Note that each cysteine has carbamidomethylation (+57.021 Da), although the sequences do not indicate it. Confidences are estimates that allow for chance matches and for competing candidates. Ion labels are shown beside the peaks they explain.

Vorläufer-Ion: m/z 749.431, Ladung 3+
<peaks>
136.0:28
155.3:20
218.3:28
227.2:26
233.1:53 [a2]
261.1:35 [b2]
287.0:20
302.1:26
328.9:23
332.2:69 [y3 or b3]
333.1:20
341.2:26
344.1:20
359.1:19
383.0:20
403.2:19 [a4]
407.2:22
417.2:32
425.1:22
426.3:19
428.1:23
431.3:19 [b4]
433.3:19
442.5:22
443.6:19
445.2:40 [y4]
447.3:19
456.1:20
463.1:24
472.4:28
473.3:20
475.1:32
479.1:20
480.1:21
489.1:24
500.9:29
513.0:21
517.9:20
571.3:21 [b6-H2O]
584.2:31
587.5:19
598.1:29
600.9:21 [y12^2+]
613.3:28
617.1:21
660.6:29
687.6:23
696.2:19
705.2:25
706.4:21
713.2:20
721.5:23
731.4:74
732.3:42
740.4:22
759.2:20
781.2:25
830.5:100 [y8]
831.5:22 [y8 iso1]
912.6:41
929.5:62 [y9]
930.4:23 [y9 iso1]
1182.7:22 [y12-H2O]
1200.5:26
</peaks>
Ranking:
1) LFAVGTASSLVGTLVTNAVLNAK (fairly confident)
PTMs: none
Molecular formula: C101H172N26O31
Matched intensity: 29%
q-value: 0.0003
Neutral mass: 2245.271 Da
Residues whose order the peaks leave open: L1-F2, A3-V4, G5-V11, G12-L14, T16-V19, L20-K23

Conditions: Sample from Solanum lycopersicum. Sample details: strain: Micro-Tom; material: fruit plastoglobules. The peptides come from proteins digested with trypsin. Which instrument? Orbitrap Exploris 480. MS2 resolution: low (0.5 m/z tolerance).